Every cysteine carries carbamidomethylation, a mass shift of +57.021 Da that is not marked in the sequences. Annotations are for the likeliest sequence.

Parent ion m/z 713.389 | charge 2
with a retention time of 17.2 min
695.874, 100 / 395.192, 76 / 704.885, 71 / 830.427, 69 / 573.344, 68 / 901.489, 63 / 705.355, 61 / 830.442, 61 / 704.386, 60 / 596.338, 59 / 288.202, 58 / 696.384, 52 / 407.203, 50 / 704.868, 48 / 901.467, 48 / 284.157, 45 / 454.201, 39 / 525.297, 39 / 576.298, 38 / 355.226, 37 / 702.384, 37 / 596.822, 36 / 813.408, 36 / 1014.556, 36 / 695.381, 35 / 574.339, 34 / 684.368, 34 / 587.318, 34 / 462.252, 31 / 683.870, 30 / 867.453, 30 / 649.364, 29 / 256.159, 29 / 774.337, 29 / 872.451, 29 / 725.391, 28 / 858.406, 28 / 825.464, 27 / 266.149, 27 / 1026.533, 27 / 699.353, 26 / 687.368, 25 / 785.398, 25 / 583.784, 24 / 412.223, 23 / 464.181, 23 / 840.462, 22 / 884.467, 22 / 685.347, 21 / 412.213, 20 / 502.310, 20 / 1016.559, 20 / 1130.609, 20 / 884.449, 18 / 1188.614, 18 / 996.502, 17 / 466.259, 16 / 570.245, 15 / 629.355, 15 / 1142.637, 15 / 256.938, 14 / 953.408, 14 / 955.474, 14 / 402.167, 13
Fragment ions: {"y(4)": 502.310, "y(5) +A": 573.344, "y(6) +E": 702.384, "y(7) +Q": 830.442, "y(8) +A": 901.489, "y(9) +L": 1014.556, "y(10) +Q": 1142.637, "b(2) +[Acetyl]-QL": 284.157, "b(3) +Q": 412.223, "b(4) +L": 525.297, "b(5) +A": 596.338, "y(6)-H2O": 684.368, "y(7)-NH3": 813.408, "y(8)-NH3": 884.467, "b(2)-H2O": 266.149, "b(3)-NH3": 395.192, "precursor-H2O^2": 704.386, "precursor-NH3^2": 704.885}
Ranking:
- [Acetyl]-QLQLAQEAAQKR 0.70
Neutral mass: 1424.763 Da

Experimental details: Derived from Homo sapiens. Sample details: strain: HIEC-6; treatment: control IgG pull-down; extract: immunoprecipitation. Cleaved with trypsin. These spectra were measured on Bruker Daltonics timsTOF series.